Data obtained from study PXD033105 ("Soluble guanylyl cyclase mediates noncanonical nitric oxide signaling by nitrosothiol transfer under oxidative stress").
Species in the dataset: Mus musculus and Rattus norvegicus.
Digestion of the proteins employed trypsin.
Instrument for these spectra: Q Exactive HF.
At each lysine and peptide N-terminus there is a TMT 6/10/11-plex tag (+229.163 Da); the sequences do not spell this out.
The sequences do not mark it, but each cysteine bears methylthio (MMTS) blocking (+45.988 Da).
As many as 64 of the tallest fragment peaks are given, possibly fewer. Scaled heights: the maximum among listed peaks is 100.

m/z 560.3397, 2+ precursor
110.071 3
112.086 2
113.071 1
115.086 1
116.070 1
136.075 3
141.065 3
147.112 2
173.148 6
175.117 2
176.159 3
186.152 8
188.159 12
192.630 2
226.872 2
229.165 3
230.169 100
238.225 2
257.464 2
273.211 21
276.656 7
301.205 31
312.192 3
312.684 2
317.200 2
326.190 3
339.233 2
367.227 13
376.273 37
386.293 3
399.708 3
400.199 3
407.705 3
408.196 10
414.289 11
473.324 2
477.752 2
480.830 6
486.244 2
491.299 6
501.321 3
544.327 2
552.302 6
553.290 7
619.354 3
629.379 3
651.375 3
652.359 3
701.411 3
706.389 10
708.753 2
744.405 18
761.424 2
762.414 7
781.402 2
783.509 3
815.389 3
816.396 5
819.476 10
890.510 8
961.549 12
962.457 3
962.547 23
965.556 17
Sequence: ALGGTDK
How sure: more likely than not, 70%
Measured neutral mass: 1118.665 Da
Assigned peaks: tag ion = 230.169 | a1 = 273.211 | b1 = 301.205 | y1 = 376.273 | a2 = 386.293 | b2 = 414.289 | y2 = 491.299 | b5 = 629.379 | y5 = 706.389 | b6 = 744.405 | y6 = 819.476